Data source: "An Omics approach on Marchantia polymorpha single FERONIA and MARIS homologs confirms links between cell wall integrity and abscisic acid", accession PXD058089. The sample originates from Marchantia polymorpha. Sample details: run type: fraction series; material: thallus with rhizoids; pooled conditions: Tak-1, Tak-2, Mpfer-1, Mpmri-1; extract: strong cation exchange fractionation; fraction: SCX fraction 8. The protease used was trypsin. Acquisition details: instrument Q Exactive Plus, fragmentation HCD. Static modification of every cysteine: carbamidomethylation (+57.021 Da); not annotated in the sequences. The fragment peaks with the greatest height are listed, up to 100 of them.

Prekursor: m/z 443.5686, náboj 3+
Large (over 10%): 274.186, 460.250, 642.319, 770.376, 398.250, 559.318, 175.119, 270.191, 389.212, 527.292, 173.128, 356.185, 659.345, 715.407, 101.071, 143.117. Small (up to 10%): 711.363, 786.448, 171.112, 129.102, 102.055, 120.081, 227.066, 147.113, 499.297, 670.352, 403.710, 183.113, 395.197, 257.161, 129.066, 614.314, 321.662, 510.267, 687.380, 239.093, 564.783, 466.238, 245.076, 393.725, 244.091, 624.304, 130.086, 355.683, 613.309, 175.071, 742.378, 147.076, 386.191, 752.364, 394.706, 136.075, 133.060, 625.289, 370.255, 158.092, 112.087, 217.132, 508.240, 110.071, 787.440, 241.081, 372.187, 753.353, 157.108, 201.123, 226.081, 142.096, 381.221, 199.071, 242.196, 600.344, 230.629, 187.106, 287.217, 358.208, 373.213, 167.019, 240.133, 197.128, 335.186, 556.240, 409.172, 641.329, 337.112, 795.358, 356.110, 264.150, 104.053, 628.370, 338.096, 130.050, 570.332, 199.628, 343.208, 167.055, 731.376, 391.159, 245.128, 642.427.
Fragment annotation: 175.119 is y1+ +R, 274.186 is y2+ +V, 389.212 is y3+ +D, 460.250 is y4+ +A, 230.629 is y4++, 559.318 is y5+ +V, 687.380 is y6+ +Q, 270.191 is b2+ +RL, 398.250 is b3+ +Q, 199.628 is b3++, 527.292 is b4+ +E, 264.150 is b4++, 642.319 is b5+ +D, 321.662 is b5++, 770.376 is b6+ +Q, 157.108 is y1-H2O+, 158.092 is y1-NH3+, 257.161 is y2-NH3+, 372.187 is y3-NH3+, 670.352 is y6-NH3+, 335.186 is y6-H2O++, 381.221 is b3-NH3+, 510.267 is b4-NH3+, 624.304 is b5-H2O+, 625.289 is b5-NH3+, 752.364 is b6-H2O+, 753.353 is b6-NH3+, 242.196 is a2+, 370.255 is a3+, 499.297 is a4+, 742.378 is a6+, 143.117 is int VA-CO, 171.112 is int VA, 227.066 is int ED-H2O, 244.091 is int DQ, 245.076 is int ED, 101.071 is immonium Q, 102.055 is immonium E, 112.087 is immonium R-NH3
Best candidate: RLQEDQVADVR (99%)
Modifications: none
Elemental formula: C54H93N19O20
Theoretical neutral mass: 1327.6844 Da
Error: -0.3 ppm
Bonds covered: 9 of 10
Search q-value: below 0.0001
From protein: RNA helicase (Mp_7g11930, A0AAF6BYL2)
Species: Marchantia polymorpha
Precursor neutral mass: 1327.684 Da
Order not shown by the fragments: R1-L2